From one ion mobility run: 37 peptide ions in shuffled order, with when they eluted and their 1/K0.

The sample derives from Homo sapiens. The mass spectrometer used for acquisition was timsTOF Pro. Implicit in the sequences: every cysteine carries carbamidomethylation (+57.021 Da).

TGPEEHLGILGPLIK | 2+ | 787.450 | 68.6 min | 1.073
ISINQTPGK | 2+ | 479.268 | 27.0 min | 0.810
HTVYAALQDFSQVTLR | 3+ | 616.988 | 71.6 min | 0.935
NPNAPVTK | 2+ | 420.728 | 12.1 min | 0.771
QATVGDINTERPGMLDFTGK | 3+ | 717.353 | 59.9 min | 0.927
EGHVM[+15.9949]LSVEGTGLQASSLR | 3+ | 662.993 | 73.4 min | 0.849
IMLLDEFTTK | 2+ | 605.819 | 76.0 min | 0.923
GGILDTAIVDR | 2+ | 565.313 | 58.0 min | 0.896
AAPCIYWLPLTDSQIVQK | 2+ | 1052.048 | 90.6 min | 1.205
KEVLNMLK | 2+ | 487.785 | 34.1 min | 0.839
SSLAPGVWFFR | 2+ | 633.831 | 83.4 min | 0.912
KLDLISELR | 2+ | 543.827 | 54.6 min | 0.878
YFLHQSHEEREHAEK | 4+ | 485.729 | 14.7 min | 0.785
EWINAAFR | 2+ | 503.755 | 55.4 min | 0.853
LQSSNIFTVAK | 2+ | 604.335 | 49.5 min | 0.932
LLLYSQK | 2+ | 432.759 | 40.2 min | 0.786
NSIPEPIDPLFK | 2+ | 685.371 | 72.9 min | 0.963
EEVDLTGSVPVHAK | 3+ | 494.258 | 43.4 min | 0.865
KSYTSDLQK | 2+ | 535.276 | 15.4 min | 0.863
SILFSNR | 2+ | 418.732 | 38.5 min | 0.786
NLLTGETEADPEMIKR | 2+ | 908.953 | 50.6 min | 1.157
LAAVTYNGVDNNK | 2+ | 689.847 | 35.7 min | 0.972
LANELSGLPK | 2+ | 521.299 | 44.9 min | 0.857
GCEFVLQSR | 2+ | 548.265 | 39.9 min | 0.885
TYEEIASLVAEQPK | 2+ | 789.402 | 64.3 min | 1.125
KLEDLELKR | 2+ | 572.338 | 29.0 min | 0.907
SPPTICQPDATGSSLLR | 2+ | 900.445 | 55.1 min | 1.087
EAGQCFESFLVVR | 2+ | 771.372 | 73.7 min | 1.038
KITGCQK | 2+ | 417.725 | 3.6 min | 0.786
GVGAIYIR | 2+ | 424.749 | 40.8 min | 0.800
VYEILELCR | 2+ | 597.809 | 63.8 min | 0.921
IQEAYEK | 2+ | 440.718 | 16.0 min | 0.787
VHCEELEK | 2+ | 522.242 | 11.6 min | 0.865
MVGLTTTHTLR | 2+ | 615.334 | 35.9 min | 0.965
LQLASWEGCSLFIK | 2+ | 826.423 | 83.6 min | 1.069
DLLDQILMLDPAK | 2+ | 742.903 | 107.7 min | 1.002
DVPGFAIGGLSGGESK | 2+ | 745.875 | 67.0 min | 1.015